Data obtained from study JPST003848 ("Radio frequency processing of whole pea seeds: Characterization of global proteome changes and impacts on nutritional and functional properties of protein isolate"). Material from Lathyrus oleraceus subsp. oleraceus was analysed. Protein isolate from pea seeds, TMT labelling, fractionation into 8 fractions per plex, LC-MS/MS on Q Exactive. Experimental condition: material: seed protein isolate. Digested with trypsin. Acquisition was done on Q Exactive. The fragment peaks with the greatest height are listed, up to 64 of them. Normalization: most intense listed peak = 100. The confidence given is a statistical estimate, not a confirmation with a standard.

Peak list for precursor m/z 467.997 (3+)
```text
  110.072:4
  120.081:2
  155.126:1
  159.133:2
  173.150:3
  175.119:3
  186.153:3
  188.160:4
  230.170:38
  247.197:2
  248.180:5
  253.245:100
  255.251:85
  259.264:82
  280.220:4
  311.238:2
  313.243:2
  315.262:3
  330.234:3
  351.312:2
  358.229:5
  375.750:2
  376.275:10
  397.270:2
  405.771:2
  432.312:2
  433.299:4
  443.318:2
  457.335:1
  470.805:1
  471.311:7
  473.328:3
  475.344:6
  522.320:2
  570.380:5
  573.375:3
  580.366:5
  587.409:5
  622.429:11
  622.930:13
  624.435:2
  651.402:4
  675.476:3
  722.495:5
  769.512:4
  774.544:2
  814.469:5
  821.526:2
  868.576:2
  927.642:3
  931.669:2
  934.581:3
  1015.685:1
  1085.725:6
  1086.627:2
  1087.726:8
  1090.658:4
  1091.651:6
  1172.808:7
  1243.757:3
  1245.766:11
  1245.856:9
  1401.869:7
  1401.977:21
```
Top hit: [+229.1629]-GAIVK[+229.1629]VK[+229.1629] [probable]
Mods: a TMT 6/10/11-plex tag on the N-terminus, a TMT 6/10/11-plex tag on K5 and a TMT 6/10/11-plex tag on K7 | Elemental formula: C57[13C]12H123N12[15N]3O14 | Backbone bonds with an ion: 5 of 6 | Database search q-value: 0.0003 | Stretches of unproven order: G1-A2
Fragment assignments:
```text
  110.072:4 "?"
  120.081:2 "?"
  155.126:1 "?"
  159.133:2 "?"
  173.150:3 "?"
  175.119:3 "?"
  186.153:3 "?"
  188.160:4 "?"
  230.170:38 "tag ion"
  247.197:2 "?"
  248.180:5 "?"
  253.245:100 "?"
  255.251:85 "?"
  259.264:82 "?"
  280.220:4 "?"
  311.238:2 "?"
  313.243:2 "?"
  315.262:3 "?"
  330.234:3 "a2"
  351.312:2 "?"
  358.229:5 "b2"
  375.750:2 "?"
  376.275:10 "y1"
  397.270:2 "?"
  405.771:2 "?"
  432.312:2 "?"
  433.299:4 "?"
  443.318:2 "a3"
  457.335:1 "y2-H2O"
  470.805:1 "?"
  471.311:7 "b3"
  473.328:3 "?"
  475.344:6 "y2"
  522.320:2 "?"
  570.380:5 "b4"
  573.375:3 "?"
  580.366:5 "?"
  587.409:5 "?"
  622.429:11 "?"
  622.930:13 "?"
  624.435:2 "?"
  651.402:4 "?"
  675.476:3 "?"
  722.495:5 "?"
  769.512:4 "?"
  774.544:2 "?"
  814.469:5 "?"
  821.526:2 "?"
  868.576:2 "?"
  927.642:3 "b5"
  931.669:2 "y4"
  934.581:3 "?"
  1015.685:1 "?"
  1085.725:6 "?"
  1086.627:2 "?"
  1087.726:8 "?"
  1090.658:4 "?"
  1091.651:6 "?"
  1172.808:7 "?"
  1243.757:3 "?"
  1245.766:11 "?"
  1245.856:9 "?"
  1401.869:7 "?"
  1401.977:21 "prec"
```